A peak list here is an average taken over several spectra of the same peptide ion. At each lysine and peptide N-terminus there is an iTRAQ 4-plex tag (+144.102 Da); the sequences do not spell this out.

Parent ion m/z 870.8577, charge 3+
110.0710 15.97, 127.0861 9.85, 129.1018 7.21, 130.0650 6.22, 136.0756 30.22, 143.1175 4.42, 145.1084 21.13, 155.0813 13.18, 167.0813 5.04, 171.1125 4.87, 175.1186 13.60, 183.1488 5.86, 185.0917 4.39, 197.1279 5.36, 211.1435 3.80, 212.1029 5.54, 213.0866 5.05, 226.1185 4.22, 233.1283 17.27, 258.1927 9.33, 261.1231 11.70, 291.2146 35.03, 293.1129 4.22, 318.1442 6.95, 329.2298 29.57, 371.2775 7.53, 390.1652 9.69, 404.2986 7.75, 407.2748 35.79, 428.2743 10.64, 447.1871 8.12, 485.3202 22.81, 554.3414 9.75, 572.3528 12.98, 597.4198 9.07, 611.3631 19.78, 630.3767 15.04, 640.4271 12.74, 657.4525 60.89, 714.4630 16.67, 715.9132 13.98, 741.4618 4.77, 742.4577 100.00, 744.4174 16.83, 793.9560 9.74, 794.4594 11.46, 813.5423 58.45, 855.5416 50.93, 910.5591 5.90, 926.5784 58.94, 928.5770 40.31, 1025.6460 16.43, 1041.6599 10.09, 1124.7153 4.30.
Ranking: {"ILNSGLLAVVGPYEINGVPLKR": 0.99}
Theoretical neutral mass: 2609.5512 Da; Bonds covered: 12 of 21; Residues the ladder does not order: G5-L6, G11-N16, G17-V18, P19-K21
Peaks accounted for:
175.1186 y1 +R
657.4525 y4 +PLK
329.2298 y4++
813.5423 y6 +GV
407.2748 y6++
258.1927 b1 +I
371.2775 b2 +L
485.3202 b3 +N
572.3528 b4 +S
742.4577 b6 +GL
855.5416 b7 +L
926.5784 b8 +A
1025.6460 b9 +V
1124.7153 b10 +V
640.4271 y4-NH3
910.5591 y7-NH3
554.3414 b4-H2O
611.3631 b5-H2O
714.4630 a6
127.0861 int GP-CO
143.1175 int GL-CO
155.0813 int GP
171.1125 int GL
183.1488 int PL-CO
197.1279 int VP
211.1435 int PL
233.1283 int PY-CO
261.1231 int PY
293.1129 int YE
318.1442 int GPY
390.1652 int PYE
447.1871 int GPYE
136.0756 immonium Y
145.1084 cleaved tag

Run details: Sample from Plasmodium falciparum. The experiment used HCD for fragmentation.